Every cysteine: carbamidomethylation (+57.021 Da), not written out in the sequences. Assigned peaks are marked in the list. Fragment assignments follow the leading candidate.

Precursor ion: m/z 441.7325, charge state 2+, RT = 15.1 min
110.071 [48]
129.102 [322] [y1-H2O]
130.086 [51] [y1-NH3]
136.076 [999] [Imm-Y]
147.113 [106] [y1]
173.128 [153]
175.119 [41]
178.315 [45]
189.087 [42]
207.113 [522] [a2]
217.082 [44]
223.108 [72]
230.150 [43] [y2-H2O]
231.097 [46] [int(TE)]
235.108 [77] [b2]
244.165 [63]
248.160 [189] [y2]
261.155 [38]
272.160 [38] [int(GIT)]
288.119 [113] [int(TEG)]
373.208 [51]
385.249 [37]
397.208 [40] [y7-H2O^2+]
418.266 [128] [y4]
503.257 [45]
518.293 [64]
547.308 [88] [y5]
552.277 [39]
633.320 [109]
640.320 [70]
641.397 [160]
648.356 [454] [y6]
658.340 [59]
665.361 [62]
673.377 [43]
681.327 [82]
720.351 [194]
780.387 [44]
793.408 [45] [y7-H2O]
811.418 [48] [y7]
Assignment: AYTEGITK, probability 0.99
Chemical formula: C39H63N9O14; Monoisotopic mass: 881.4494 Da; Intensity explained: 67%; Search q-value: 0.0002; Neutral mass: 881.450 Da

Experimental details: Sample conditions: organism: Homo sapiens; method: Orbitrap Fusion Lumos, trypsin digest, EThcD. Proteins were subjected to digestion with trypsin. Note that fragmentation was by HCD.